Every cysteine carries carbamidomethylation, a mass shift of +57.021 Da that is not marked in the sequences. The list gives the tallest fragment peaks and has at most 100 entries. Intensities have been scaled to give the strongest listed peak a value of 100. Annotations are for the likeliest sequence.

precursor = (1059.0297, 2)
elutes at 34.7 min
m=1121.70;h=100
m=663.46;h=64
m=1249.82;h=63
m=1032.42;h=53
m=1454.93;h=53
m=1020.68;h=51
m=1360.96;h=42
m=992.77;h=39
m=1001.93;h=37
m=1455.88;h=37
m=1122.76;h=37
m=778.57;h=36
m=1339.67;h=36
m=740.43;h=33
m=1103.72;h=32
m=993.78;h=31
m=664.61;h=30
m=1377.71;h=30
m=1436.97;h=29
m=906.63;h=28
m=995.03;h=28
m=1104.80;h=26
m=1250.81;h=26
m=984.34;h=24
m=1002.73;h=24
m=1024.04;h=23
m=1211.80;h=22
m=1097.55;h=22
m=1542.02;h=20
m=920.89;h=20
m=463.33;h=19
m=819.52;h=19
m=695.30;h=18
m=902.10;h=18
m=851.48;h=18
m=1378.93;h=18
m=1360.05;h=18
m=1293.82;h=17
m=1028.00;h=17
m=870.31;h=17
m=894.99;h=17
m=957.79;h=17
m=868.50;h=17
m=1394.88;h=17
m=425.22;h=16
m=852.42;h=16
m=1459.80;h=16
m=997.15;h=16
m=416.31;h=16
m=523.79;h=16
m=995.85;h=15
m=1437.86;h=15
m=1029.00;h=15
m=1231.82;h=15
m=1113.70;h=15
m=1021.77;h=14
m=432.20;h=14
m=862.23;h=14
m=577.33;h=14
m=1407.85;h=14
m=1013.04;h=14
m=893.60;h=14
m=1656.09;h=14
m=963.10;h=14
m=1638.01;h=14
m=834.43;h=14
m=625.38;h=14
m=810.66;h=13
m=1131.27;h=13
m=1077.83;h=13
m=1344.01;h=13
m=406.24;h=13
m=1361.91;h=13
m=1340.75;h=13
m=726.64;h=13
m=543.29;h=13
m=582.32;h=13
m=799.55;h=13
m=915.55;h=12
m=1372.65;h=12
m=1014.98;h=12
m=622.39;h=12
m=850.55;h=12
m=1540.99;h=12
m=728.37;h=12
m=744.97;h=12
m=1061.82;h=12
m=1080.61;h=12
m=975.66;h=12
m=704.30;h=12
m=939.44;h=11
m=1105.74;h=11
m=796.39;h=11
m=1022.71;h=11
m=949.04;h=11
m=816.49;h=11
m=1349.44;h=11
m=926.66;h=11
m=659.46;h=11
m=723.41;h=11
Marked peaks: 663.46 = y6, 778.57 = y7, 906.63 = y8, 1020.68 = y9, 1121.70 = y10, 1249.82 = y11, 1377.71 = y12, 1540.99 = y13, 1001.93 = y17(2+), 463.33 = b4, 577.33 = b5, 740.43 = b6, 868.50 = b7, 1097.55 = b9, 1211.80 = b10, 1339.67 = b11, 1454.93 = b12, 1231.82 = y11-H2O, 992.77 = y17-H2O(2+), 723.41 = b6-NH3, 850.55 = b7-H2O, 851.48 = b7-NH3, 1080.61 = b9-NH3, 664.61 = y6 isotope, 1021.77 = y9 isotope, 1122.76 = y10 isotope, 1250.81 = y11 isotope, 1340.75 = b11 isotope, 1455.88 = b12 isotope
Sequence: DSLFNYQKTNKDSNTLTK
Confidence: confident, 99%
Runners-up: -
PTMs: none | Formula: C91H145N25O33 | Precursor error: +0.6 ppm | Share of listed intensity explained: 43% | Backbone bonds with an ion: 10 of 17 | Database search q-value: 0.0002 | Measured neutral mass: 2116.045 Da

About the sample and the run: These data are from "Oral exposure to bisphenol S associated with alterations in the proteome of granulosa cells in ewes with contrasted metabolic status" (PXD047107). Source organism: Ovis aries. Experimental condition: strain: Ile-de-France; material: granulosa cells from preovulatory follicles; fraction: gel band 1. Proteolysis was carried out with trypsin. Measurements were performed with LTQ Orbitrap Velos as the instrument. The fragment scans are low resolution (about ±0.5 m/z).